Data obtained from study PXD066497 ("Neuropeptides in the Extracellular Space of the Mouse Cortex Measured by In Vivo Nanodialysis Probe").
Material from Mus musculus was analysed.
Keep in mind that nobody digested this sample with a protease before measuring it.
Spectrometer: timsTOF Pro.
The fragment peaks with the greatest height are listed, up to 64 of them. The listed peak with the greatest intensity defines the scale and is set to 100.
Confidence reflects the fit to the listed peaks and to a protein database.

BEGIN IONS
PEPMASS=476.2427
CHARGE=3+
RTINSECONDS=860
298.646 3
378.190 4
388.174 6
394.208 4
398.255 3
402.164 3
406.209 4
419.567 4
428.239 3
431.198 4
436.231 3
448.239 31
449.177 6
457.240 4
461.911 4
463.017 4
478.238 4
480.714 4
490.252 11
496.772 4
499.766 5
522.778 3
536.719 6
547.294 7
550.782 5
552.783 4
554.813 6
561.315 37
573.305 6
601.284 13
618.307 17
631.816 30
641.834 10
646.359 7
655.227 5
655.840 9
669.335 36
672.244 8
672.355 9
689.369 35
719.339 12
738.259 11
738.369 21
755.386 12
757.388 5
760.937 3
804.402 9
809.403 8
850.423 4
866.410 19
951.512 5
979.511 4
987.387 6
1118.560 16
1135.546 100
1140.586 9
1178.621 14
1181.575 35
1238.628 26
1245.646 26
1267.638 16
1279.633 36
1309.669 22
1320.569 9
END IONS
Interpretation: FTRAFDQIRMAA, probability 99%
Mass error: -8.7 ppm; Bonds covered: 7 of 11; From protein: Transketolase (Tkt, P40142); Protein's organism: Mus musculus
Interpreted peaks: y(4) 448.239, b(8)^2 490.252, y(5) 561.315, y(11)-17^2 631.816, b(11)^2 669.335, y(6)-17 672.355, y(6) 689.369, b(6) 738.369, y(7) 804.402, b(7) 866.410, b(8) 979.511, b(9)-17 1118.560, y(10) 1178.621, y(11) 1279.633